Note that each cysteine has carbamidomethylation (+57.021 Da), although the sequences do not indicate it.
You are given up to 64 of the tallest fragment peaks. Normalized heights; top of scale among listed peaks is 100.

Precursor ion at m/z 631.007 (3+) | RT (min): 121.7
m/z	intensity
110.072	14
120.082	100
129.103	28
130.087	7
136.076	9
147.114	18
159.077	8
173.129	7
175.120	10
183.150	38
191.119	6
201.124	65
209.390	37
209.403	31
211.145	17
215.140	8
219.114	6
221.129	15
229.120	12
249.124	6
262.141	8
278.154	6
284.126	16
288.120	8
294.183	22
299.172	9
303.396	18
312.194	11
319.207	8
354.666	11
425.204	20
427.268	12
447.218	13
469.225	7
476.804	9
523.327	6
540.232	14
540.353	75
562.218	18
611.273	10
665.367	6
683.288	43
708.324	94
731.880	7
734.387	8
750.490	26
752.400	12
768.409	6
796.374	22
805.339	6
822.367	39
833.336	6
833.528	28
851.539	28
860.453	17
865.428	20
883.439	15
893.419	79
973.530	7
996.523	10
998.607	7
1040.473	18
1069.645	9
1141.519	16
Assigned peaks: 120.08 is imm F; 129.10 is y1-H2O; 130.09 is y1-NH3; 136.08 is imm Y; 147.11 is y1; 183.15 is int(LP-CO); 191.12 is int(FA-CO); 211.15 is int(LP); 215.14 is int(LT); 219.11 is int(FA); 221.13 is int(TF-CO); 249.12 is int(TF); 262.14 is y2; 284.13 is int(PAD); 294.18 is int(PLT-H2O); 299.17 is int(QGL); 312.19 is int(PLT); 319.21 is b6++; 354.67 is y6++; 425.20 is y3; 427.27 is b4; 523.33 is b5-NH3; 540.23 is y4; 540.35 is b5; 562.22 is int(PADYD); 611.27 is y5; 708.32 is y6; 750.49 is b7; 805.34 is y7-NH3; 822.37 is y7; 833.53 is b8-H2O; 851.54 is b8; 998.61 is b9; 1040.47 is y9; 1069.65 is b10; 1141.52 is y10
Rank 1: KQGLLPLTFANPADYDK
Certainty: 99%
Could also be: n/a
Modifications: none | Chemical formula: C87H135N21O26 | Monoisotopic mass: 1889.9887 Da | Explained intensity: 60% | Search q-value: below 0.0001 | Protein's organism: Drosophila melanogaster
Looks chimeric with: DISLVHSMIPLGSCTMK (3+, m/z 630.32): 229.12 is b2; 278.15 is y2; 665.37 is b6; 683.29 is y6; 752.40 is b7; 796.37 is y7; 883.44 is b8; 996.52 is b9

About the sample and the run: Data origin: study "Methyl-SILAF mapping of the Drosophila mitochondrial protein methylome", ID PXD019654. The analysed material came from Drosophila melanogaster. Protein cleavage by trypsin. Dissociation method: HCD.